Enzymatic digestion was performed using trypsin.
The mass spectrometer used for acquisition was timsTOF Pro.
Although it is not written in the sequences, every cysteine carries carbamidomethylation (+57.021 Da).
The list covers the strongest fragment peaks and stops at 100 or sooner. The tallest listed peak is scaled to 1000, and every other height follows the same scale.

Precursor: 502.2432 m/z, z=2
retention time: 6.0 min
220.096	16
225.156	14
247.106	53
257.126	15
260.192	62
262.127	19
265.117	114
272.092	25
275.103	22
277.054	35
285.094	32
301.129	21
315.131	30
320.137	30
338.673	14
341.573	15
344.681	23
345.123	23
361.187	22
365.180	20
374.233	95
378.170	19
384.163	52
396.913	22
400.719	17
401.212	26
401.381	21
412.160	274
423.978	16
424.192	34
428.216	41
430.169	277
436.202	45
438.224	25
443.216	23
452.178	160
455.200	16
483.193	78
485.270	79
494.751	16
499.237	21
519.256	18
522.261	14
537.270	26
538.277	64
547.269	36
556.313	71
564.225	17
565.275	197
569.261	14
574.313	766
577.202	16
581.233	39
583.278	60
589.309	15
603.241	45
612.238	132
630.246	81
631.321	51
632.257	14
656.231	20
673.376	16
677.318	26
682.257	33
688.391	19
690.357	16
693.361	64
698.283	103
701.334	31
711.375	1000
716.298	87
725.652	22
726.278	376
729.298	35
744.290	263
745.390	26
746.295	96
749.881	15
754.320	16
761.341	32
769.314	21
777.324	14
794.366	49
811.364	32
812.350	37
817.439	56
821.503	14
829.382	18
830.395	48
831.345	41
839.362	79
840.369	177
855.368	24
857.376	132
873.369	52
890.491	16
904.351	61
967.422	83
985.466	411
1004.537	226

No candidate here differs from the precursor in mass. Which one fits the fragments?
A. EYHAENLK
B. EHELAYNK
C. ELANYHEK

A - EYHAENLK. Per candidate, the matched b and y ions number 8 for A, 1 for B and 2 for C.

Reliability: 0.95
Identified fragments:
  711.375 y6
  574.313 y5
  726.278 b6-H2O
  430.169 b3
  412.160 b3-H2O
  744.290 b6
  612.238 b5-H2O
  857.376 b7
  265.117 a2
  374.233 y3
  716.298 a6
  630.246 b5
  839.362 b7-H2O
  485.270 y4-H2O
  483.193 b4-H2O
  556.313 y5-H2O
  693.361 y6-H2O
  260.192 y2
  275.103 b2-H2O
  301.129 internal-YH
  829.382 a7